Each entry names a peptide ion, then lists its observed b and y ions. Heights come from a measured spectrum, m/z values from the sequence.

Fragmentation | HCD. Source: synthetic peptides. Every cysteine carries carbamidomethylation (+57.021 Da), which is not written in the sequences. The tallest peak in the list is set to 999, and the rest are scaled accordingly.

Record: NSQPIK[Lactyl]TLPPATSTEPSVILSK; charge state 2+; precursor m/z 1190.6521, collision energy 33
147.113 83 y1
234.145 116 y2
330.141 177 b3
347.229 138 y3
427.194 78 b4
460.313 85 y4
540.278 68 b5
704.378 249 b13++
713.893 70 y14++
743.466 568 y7
872.509 63 y8
1060.589 49 y10
1161.636 62 y11
1329.726 110 y13
1426.779 999 y14
1539.863 65 y15

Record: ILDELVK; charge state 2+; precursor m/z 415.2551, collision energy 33
147.113 440 y1
227.175 235 b2
246.181 108 y2
302.171 123 y5++
342.202 71 b3
359.265 37 y3
471.245 53 b4
603.335 999 y5
716.419 508 y6

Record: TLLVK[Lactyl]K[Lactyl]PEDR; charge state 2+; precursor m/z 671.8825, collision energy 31
175.119 999 y1
215.139 485 b2
290.146 44 y2
314.207 78 b5++
328.223 453 b3
427.292 92 b4
458.740 149 y6++
508.275 31 y7++
516.241 277 y4
527.313 17 b8++
584.827 36 b9++
716.357 155 y5
916.473 255 y6
1015.542 143 y7
1053.619 13 b8
1128.626 53 y8
1168.646 7 b9

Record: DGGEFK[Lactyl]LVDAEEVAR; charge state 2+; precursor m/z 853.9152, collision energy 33
173.056 131 b2
175.119 515 y1
230.077 257 b3
246.156 149 y2
345.224 96 y3
359.120 198 b4
474.267 104 y4
674.347 355 y6
789.374 782 y7
819.388 534 b7
888.442 850 y8
1001.526 999 y9
1201.642 394 y10
1348.711 176 y11

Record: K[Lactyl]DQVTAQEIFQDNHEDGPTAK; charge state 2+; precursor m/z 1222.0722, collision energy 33
218.150 52 y2
316.150 438 b2
416.250 58 y4
444.209 999 b3
473.272 381 y5
543.277 220 b4
588.299 163 y6
644.325 62 b5
715.362 53 b6
717.341 98 y7
843.421 41 b7
854.400 115 y8
968.443 241 y9
1083.470 202 y10
1211.529 90 y11
1358.597 370 y12
1471.681 158 y13
1600.724 131 y14
1728.782 65 y15
1799.819 96 y16
1900.867 145 y17

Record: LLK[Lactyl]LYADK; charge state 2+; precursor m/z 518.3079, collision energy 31
147.113 329 y1
227.175 201 b2
262.140 227 y2
333.177 231 y3
405.224 168 y6++
427.292 272 b3
445.255 38 b7++
461.766 161 y7++
496.240 397 y4
540.376 31 b4
609.324 482 y5
703.439 13 b5
809.440 999 y6
889.503 4 b7
922.524 394 y7

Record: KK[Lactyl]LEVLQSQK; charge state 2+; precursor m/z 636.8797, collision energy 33
147.113 289 y1
275.171 159 y2
329.218 599 b2
362.203 396 y3
442.302 265 b3
456.282 67 b7++
490.262 227 y4
499.798 41 b8++
571.345 106 b4
603.346 311 y5
670.413 149 b5
702.414 303 y6
783.497 129 b6
831.457 464 y7
911.556 105 b7
944.541 999 y8
998.588 94 b8
1144.657 42 y9

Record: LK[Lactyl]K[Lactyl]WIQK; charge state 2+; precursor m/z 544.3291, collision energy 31
147.113 999 y1
275.171 252 y2
314.207 349 b2
350.705 9 b4++
387.729 11 y5++
388.255 215 y3
407.247 12 b5++
487.787 248 y6++
514.324 243 b3
574.335 280 y4
700.403 221 b4
774.451 822 y5
813.487 61 b5
941.545 15 b6
974.567 262 y6